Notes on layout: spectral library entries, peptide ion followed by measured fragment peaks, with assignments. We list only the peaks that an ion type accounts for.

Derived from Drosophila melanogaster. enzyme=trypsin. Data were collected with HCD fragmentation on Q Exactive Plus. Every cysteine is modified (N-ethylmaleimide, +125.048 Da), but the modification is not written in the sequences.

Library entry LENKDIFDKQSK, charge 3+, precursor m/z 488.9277
102.0554 24 imm. E
120.0812 48 imm. F
129.1025 100 y1-H2O
130.0866 31 y1-NH3
147.1130 61 y1
215.1392 79 a2
234.1453 20 y2
243.1344 40 b2
362.2036 13 y3
376.7002 23 y6^2
433.2421 29 y7^2
482.9257 13 precursor-H2O^3
504.2787 18 internal KDIF
554.8035 18 y9^2
600.3001 33 b5
603.3157 22 y10-NH3^2
605.3261 33 y5
611.8255 93 y10^2
667.3414 45 y11-H2O^2
676.3460 53 y11^2
713.3839 15 b6
752.3951 26 y6
980.5090 21 y8
Posterior probability: 99%